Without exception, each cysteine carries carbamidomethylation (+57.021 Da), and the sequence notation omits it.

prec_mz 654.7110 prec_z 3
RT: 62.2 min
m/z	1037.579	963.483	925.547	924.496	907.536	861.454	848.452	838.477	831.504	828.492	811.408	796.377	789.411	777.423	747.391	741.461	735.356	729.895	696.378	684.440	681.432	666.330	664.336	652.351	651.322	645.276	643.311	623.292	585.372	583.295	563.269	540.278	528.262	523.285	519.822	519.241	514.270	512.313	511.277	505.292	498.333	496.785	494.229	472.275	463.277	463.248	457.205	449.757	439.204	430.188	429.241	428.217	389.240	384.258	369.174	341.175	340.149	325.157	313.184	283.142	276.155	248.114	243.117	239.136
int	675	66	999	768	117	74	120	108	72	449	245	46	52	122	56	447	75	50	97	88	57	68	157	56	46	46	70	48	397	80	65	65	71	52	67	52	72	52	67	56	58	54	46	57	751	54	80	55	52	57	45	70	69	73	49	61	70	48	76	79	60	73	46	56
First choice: FGLHQLDLLPSGVSLPLR
Match probability: 0.99
Modified residues: none; Formula: C91H148N24O24; Calculated monoisotopic mass: 1961.1098 Da; Error: +0.7 ppm; Backbone bonds with an ion: 9 of 17; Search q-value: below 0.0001; Stretches of unproven order: F1-Q5, S14-R18
Fragment ions: 428.217 = internal-PSGVS, 463.277 = y9^2+, 519.822 = y10^2+, 583.295 = b5, 585.372 = y5, 684.440 = y6, 696.378 = b6, 741.461 = y7, 811.408 = b7, 828.492 = y8, 907.536 = y9-H2O, 924.496 = b8, 925.547 = y9, 1037.579 = b9

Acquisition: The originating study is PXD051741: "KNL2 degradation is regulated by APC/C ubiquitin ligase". Origin (species): Arabidopsis thaliana. The sample: extract: IgG bead affinity purification, in-gel tryptic digest. For digestion, trypsin was used. For these measurements the instrument was maXis.